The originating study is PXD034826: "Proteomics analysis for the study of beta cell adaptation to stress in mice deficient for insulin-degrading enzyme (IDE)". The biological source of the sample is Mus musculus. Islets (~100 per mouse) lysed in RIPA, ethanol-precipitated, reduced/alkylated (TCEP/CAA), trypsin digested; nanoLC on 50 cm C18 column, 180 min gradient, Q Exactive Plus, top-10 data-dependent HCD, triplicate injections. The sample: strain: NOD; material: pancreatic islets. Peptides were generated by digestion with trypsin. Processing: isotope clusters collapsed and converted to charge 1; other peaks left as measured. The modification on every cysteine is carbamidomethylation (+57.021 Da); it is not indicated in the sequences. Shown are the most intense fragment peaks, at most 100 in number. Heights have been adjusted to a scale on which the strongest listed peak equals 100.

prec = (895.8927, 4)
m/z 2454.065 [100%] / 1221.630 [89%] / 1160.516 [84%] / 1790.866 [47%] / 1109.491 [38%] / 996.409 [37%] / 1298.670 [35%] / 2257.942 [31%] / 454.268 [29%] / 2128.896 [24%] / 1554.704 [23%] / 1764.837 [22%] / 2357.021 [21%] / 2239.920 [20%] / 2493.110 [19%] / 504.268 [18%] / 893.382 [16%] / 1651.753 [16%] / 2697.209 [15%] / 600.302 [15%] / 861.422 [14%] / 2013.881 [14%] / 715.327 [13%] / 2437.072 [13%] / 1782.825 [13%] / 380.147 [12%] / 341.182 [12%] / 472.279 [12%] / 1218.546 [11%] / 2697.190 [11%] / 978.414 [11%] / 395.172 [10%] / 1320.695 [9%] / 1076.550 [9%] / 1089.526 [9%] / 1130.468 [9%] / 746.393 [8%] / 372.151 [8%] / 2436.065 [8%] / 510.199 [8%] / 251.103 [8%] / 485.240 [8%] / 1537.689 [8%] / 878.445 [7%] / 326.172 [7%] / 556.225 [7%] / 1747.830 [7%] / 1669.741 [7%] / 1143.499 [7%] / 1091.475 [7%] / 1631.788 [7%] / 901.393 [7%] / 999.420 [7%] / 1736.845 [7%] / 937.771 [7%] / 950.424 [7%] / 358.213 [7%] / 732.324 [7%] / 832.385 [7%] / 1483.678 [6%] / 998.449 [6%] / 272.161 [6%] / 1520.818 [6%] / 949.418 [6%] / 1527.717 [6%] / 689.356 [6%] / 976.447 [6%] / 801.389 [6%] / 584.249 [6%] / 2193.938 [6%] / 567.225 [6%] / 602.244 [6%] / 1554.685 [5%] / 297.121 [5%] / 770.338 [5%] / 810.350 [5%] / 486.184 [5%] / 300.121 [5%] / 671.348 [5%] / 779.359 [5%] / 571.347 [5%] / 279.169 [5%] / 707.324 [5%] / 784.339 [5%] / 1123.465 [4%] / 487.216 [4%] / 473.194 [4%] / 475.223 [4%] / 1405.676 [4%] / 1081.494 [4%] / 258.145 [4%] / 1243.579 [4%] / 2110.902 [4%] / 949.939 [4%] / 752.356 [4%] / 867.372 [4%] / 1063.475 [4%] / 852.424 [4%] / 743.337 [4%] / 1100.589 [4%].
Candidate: EPWDGKDGELPVEDDIDLSDVELDDLEKDEL, carrying a calcium ion in place of two protons (+37.947 Da) at an undetermined site (confidence 40%); or something unlisted (confidence 60%)
Observed mass: 3579.542 Da
Peak assignments: y4 504.268; y6 746.393; y7 861.422; y8 976.447; y9 1089.526; y15 2+ 893.382; y17 2013.881; y18 2128.896; y19 2257.942; y20 2357.021; y21 2454.065; y18-H2O 2110.902; y19-H2O 2239.920; y21-H2O 2436.065; b3-H2O 395.172; b4-H2O 510.199; b5-H2O 567.225; b7-H2O 810.350; b8-H2O 867.372; b9-H2O 996.409; b10-H2O 1109.491; b20-H2O 2+ 1123.465; int PVE 326.172; int ID(+37.95)L 380.147; int PVEDD 556.225; y21-H2O isotope 2437.072